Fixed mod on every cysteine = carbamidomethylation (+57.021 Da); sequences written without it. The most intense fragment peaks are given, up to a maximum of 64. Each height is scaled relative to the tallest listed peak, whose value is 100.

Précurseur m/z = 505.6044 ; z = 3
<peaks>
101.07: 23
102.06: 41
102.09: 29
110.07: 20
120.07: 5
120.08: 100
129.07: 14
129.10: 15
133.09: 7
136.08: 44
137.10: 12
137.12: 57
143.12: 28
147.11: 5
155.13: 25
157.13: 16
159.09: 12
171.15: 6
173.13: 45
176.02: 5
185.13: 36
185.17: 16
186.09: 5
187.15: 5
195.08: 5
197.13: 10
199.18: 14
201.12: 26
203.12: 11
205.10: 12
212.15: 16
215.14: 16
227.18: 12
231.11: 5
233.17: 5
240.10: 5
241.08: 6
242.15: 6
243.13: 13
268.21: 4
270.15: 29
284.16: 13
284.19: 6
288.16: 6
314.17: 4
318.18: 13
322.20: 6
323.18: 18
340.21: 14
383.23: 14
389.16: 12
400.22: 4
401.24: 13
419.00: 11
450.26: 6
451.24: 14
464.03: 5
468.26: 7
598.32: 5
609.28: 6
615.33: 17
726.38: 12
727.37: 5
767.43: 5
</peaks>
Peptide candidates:
1) ISSLLEEQFQQGK[Label:13C(6)15N(2)], 99%
Modified residues: a heavy SILAC label on K13; Monoisotopic mass: 1513.7868 Da; Precursor mass error: +3.0 ppm; Explained intensity: 49%; Bond coverage: 8 of 12; Neutral mass: 1513.791 Da
Labelled peaks: 101.07 is imm(Q), 102.06 is imm(E), 120.08 is imm(F), 137.12 is y1-H2O+, 155.13 is y1+, 173.13 is a2+, 201.12 is b2+, 212.15 is y2+, 270.15 is b3-H2O+, 288.16 is b3+, 322.20 is y3-H2O+, 323.18 is y3-NH3+, 340.21 is y3+, 383.23 is b4-H2O+, 401.24 is b4+, 450.26 is y4-H2O+, 451.24 is y4-NH3+, 468.26 is y4+, 615.33 is y5+

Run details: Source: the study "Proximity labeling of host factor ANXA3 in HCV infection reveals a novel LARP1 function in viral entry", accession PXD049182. Experimental condition: organism: Homo sapiens; hepatitis C virus; strain: Huh7.5; material: cell lysate streptavidin pull-down; extract: biotinylated proteins, streptavidin enrichment, in-gel trypsin digest. Enzyme used for proteolysis: trypsin. Spectra were acquired by HCD fragmentation; the instrument was Q Exactive.